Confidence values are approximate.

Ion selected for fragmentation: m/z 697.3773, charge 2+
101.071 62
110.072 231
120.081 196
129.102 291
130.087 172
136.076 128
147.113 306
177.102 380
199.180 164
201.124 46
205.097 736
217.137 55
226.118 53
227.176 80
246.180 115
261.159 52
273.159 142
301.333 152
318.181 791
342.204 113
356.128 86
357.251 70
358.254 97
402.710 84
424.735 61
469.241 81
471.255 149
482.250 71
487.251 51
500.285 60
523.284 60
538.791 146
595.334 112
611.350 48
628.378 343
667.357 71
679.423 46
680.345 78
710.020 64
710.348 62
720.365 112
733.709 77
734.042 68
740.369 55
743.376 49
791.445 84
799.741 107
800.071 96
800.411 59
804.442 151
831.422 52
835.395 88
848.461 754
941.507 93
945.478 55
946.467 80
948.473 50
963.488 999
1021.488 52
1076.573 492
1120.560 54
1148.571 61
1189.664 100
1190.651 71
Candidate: GFLIDGYPREVK
Confidence: 0.99
Theoretical neutral mass: 1392.7402 Da
Precursor mass error: -0.1 ppm
Bonds covered: 8 of 11
Neutral mass: 1392.740 Da
Order not fixed by the main ion series: G1-F2, P8-E10
Fragment assignments:
120.081 → imm(F)
129.102 → y1-H2O
130.087 → y1-NH3
136.076 → imm(Y)
147.113 → y1
177.102 → a2
199.180 → int. LI-CO
205.097 → b2
227.176 → int. LI
246.180 → y2
261.159 → int. FL
318.181 → b3
342.204 → int. LID
424.735 → y7++
482.250 → y8++
538.791 → y9++
595.334 → y10++
611.350 → y5-NH3
628.378 → y5
791.445 → y6
848.461 → y7
945.478 → y8-H2O
946.467 → y8-NH3
963.488 → y8
1076.573 → y9
1148.571 → b10
1189.664 → y10

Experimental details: Sample source (organism): Mus musculus. Recorded for this sample: strain: C57BL/10J; extract: SDS lysate, MED FASP LysC and trypsin digest. The proteins underwent trypsin digestion. These are HCD spectra acquired on Q Exactive HF.